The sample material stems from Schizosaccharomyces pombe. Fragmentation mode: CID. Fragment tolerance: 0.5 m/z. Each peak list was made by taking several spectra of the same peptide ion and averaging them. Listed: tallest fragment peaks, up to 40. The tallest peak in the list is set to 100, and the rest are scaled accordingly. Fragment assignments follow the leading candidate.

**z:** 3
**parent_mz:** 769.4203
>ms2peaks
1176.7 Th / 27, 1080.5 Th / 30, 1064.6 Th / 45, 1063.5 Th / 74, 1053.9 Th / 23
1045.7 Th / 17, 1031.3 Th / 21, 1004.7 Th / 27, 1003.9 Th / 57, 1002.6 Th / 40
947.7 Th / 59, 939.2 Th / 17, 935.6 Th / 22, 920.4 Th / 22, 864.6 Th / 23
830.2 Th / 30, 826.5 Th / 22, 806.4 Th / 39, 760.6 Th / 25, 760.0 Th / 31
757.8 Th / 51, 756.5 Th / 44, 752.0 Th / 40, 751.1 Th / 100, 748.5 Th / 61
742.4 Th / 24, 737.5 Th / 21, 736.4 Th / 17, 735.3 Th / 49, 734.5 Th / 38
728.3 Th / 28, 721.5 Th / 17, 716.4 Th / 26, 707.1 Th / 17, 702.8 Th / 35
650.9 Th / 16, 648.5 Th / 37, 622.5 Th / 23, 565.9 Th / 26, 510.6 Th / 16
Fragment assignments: 648.5 y6, 735.3 y7 +S, 806.4 y8 +A, 935.6 y9 +E, 1063.5 y11 +GA, 1176.7 y12 +I, 721.5 y14 2+ +HQ, 826.5 y16 2+ +PI, 947.7 y18 2+ +NK, 1003.9 y19 2+ +L, 1053.9 y20 2+ +V, 702.8 y20 3+, 1002.6 b9, 565.9 b10 2+ +Q, 622.5 b11 2+ +I, 650.9 b12 2+ +G, 751.1 b14 2+ +AE, 830.2 b16 2+ +AS, 1031.3 b20 2+, 1080.5 b21 2+ +V, 864.6 b17-H2O 2+, 736.4 y7 M+1, 1064.6 y11 M+1
Call: SLVLNKPIHQIGAEASSSNNVK (99%)
Mods: none | Share of listed intensity explained: 62% | Backbone bonds with an ion: 15 of 21 | Protein match: Exocyst complex component sec15 (sec15, O75006) | Order taken from the database: S1-L2, N5-K6, P7-I8, S17-N20